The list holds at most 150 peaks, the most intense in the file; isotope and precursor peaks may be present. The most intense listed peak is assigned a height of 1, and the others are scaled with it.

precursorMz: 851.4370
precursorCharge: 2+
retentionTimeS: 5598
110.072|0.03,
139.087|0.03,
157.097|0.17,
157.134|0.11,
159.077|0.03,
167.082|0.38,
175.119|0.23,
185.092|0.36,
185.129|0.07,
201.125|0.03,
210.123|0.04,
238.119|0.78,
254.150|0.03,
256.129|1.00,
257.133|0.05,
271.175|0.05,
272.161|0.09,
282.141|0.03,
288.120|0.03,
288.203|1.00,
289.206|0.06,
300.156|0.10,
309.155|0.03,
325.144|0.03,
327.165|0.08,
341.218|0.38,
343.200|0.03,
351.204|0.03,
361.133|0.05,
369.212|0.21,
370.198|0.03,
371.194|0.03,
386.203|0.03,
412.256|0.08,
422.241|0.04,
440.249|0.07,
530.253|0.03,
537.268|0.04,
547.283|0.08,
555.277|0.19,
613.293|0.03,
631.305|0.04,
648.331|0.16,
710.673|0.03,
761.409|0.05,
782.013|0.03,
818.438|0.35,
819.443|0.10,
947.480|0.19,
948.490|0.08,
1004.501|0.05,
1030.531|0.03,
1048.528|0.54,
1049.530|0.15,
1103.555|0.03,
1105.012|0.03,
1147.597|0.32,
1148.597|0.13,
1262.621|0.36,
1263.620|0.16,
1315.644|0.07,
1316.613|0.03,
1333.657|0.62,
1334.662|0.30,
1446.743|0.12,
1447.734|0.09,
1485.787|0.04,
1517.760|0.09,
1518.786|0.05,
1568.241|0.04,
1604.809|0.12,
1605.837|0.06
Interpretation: PSAIADVTEGLTGSDLR
Confidence in the match: 99%
Mods: none
Calculated mass: 1700.8581 Da
Mass error: +0.8 ppm
Share of listed intensity explained: 91%
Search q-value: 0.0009
Precursor neutral mass: 1700.859 Da
Cleavage: one end was not made by the enzyme
Peak identities: a2 = 157.097, int(AI-CO) = 157.134, int(SA) = 159.077, b2-H2O = 167.082, y1 = 175.119, b2 = 185.092, int(AI) = 185.129, int(VT) = 201.125, b3-H2O = 238.119, int(SAI-H2O) = 254.150, b3 = 256.129, b3 13C = 257.133, y2-NH3 = 271.175, int(SAI) = 272.161, int(TEG) = 288.120, y2 = 288.203, y2 13C = 289.206, int(IAD) = 300.156, a4 = 341.218, int(SAIA) = 343.200, b4-H2O = 351.204, int(TGSD) = 361.133, b4 = 369.212, int(AIAD) = 371.194, y3-NH3 = 386.203, a5 = 412.256, b5-H2O = 422.241, b5 = 440.249, y5-NH3 = 530.253, b6-H2O = 537.268, y5 = 547.283, b6 = 555.277, y6-NH3 = 631.305, y6 = 648.331, y7 = 761.409, y8 = 818.438, y8 13C = 819.443, y9 = 947.480, y9 13C = 948.490, y10 = 1048.528, y10 13C = 1049.530, y11 = 1147.597, y11 13C = 1148.597, y12 = 1262.621, y12 13C = 1263.620, y13-H2O = 1315.644, y13 = 1333.657, y13 13C = 1334.662, y14 = 1446.743, y16 = 1604.809

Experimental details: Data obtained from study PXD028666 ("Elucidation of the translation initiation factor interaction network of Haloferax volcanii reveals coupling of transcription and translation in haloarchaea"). Sample origin: Haloferax volcanii. Sample conditions: material: cytoplasmic extract, nickel affinity eluate; extract: His6-tag co-affinity isolation, tryptic digest. Enzyme used for proteolysis: trypsin. MS2 spectra: HCD, acquired on LTQ Orbitrap Velos.